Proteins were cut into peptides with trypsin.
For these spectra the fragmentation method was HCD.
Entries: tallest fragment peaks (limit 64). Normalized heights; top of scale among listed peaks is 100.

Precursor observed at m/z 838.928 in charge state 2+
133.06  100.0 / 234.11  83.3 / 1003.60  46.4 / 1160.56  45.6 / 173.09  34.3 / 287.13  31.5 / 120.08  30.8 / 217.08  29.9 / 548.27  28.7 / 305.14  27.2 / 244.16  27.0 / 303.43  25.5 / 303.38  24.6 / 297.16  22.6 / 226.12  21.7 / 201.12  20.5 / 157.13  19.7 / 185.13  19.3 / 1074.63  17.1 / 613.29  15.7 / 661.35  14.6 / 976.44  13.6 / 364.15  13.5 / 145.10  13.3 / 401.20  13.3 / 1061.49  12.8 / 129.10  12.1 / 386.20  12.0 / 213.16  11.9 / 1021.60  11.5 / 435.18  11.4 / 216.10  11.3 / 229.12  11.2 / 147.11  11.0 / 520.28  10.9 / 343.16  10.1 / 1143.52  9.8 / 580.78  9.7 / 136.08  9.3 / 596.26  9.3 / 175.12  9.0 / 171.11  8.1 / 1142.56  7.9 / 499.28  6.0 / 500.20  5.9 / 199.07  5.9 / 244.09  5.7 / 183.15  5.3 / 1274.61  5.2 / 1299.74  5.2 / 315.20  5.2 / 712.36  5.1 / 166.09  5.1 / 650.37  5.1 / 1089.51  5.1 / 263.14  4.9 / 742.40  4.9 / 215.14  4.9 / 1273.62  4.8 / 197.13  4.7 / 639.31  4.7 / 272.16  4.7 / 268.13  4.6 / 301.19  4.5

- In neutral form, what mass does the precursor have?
  Using (m/z − 1.00728) × 2, the mass is 1675.841 Da.

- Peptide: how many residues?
  The peptide is 17 residues long.

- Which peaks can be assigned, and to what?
  133.06 (y1), 234.11 (y2), 1160.56 (b12), 173.09 (int. AT), 287.13 (y3-18), 120.08 (imm F), 217.08 (y2-17), 548.27 (b5), 305.14 (y3), 201.12 (int. ID-28), 157.13 (a2), 185.13 (b2), 661.35 (b6), 364.15 (int. TDF), 145.10 (int. AT-28), 401.20 (b4), 1061.49 (b11), 386.20 (y4-18), 213.16 (int. VL), 216.10 (y2-18), 229.12 (int. ID), 520.28 (a5), 343.16 (int. IDGG), 1143.52 (b12-17), 171.11 (int. VA), 499.28 (y5-18), 215.14 (int. IT), 197.13 (int. IT-18), 272.16 (int. VAT)

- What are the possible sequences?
  AITDFIDGGGNVLVATN (firm, 99%)

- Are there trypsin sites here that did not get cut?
  None present.

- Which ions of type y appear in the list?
  y1, y2 and y3.

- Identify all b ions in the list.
  b2, b4, b5, b6, b11 and b12.